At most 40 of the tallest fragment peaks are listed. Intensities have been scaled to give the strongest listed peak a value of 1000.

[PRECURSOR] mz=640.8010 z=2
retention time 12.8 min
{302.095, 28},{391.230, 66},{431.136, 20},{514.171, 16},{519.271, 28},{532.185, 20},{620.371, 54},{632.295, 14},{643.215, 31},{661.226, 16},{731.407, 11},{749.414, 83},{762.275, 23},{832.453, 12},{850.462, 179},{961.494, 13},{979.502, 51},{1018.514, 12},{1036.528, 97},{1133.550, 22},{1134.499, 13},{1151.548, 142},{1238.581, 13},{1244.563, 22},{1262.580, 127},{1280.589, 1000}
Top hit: [Acetyl]-SDGETETKPFK
How sure: 0.99
Formula: C55H85N13O22; Monoisotopic mass: 1279.5932 Da; Share of listed intensity explained: 90%; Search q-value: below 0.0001; Source protein: Cytochrome c oxidase subunit (PDIGIT_LOCUS12315, A0A9W4XPR9); Location: 2-12; Species: Periconia digitata; Precursor neutral mass: 1279.587 Da; Stretches of unproven order: P9-F10
Assigned peaks: y(3) at 391.230; y(5) at 620.371; y(6) at 749.414; y(7) at 850.462; y(8) at 979.502; y(9) at 1036.528; y(10) at 1151.548; b(3) at 302.095; b(4) at 431.136; b(5) at 532.185; b(6) at 661.226; b(7) at 762.275; b(10) at 1134.499; y(6)-H2O at 731.407; y(7)-H2O at 832.453; y(8)-H2O at 961.494; y(9)-H2O at 1018.514; y(10)-H2O at 1133.550; b(5)-H2O at 514.171; b(6)-H2O at 643.215; prec at 1280.589

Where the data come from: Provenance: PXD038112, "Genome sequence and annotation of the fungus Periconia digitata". The sample was prepared from Periconia digitata. Experimental condition: strain: Y3 (CNCM I-4278); material: mycelium. Enzymatic digestion was performed using trypsin. Mass spectrometer used: timsTOF Pro.